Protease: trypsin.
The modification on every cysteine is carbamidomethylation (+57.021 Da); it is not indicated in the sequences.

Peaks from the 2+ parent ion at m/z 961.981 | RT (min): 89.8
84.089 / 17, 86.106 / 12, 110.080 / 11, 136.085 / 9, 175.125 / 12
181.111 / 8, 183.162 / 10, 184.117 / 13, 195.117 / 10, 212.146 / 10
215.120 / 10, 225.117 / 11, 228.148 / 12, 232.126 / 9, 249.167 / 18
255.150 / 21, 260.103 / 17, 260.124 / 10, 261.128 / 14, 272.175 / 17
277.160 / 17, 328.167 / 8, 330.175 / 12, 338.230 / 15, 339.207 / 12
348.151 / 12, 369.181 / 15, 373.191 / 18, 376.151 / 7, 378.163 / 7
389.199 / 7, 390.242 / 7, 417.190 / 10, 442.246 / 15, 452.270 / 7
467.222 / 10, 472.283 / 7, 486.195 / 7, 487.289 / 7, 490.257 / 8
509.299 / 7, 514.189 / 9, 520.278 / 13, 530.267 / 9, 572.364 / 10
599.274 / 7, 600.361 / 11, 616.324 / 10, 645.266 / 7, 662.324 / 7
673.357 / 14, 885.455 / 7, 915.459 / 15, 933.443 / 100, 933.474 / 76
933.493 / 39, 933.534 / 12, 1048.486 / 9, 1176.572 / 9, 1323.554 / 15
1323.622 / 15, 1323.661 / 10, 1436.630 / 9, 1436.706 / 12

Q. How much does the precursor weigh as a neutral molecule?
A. Multiplying (m/z − 1.00728) by 2 gives a neutral mass of 1921.947 Da.

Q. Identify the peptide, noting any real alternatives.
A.
1. KVQMIFQDPYSSLNPR (confidence 0.99)

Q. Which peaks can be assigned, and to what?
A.
- 175.125: y1+
- 255.150: y2-NH3+
- 272.175: y2+
- 338.230: b3-H2O+
- 339.207: b3-NH3+
- 369.181: y3-NH3+
- 373.191: int QMI
- 376.151: int DPY
- 487.289: b4+
- 572.364: a5+
- 600.361: b5+
- 662.324: y11++
- 673.357: y6+
- 915.459: y8-H2O+
- 933.474: y8+
- 1048.486: y9+
- 1176.572: y10+
- 1323.622: y11+
- 1436.706: y12+

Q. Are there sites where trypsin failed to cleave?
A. The sequence shows 1: after K1.

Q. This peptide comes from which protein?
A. Dipeptide transport system ATP-binding protein (dppF, A0A238GU56, Helicobacter pylori), residues 91 to 106; number of other genes with the same peptide: 14.

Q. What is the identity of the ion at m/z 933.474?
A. The signal at m/z 933.474 is annotated y8+: the last 8 residues (PYSSLNPR), charge 1+.